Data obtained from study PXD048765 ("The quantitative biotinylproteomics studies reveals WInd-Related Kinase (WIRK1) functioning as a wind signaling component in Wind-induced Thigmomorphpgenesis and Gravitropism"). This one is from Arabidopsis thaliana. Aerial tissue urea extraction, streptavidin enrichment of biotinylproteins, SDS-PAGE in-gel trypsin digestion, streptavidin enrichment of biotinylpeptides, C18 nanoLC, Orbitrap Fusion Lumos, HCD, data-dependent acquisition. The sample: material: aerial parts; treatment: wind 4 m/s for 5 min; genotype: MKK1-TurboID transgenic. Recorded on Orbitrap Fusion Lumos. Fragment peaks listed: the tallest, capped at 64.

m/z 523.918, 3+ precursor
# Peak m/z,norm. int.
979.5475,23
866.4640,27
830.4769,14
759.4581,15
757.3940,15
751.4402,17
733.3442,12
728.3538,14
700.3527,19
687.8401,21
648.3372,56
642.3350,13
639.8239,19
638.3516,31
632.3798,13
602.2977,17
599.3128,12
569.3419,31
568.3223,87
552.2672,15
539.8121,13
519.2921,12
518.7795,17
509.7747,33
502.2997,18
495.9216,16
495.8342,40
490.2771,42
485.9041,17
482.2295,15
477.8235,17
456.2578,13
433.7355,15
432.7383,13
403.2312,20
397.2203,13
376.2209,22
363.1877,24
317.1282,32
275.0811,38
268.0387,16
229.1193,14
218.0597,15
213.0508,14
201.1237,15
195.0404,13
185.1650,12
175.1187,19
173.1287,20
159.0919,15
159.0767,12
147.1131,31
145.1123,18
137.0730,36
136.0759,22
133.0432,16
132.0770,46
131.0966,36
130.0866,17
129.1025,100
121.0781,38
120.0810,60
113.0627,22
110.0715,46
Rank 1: NC[Carbamidomethyl]C[Carbamidomethyl]GVLDLFKKDT (99%)
Chemical formula: C66H108N18O22S2
Calculated mass: 1568.7327 Da
Stretches of unproven order: F9-K10, K11-T13
Explained peaks:
120.0810 → imm(F)
133.0432 → imm(C(cam))
275.0811 → b2
317.1282 → int C[Carbamidomethyl]GV
363.1877 → y3
376.2209 → y6++
433.7355 → y7++
485.9041 → y12+++
490.2771 → y8++
519.2921 → int FKKD
539.8121 → y9++
568.3223 → y10++
638.3516 → y5
639.8239 → y11-NH3++
648.3372 → y11++
728.3538 → y12++
751.4402 → y6
866.4640 → y7
979.5475 → y8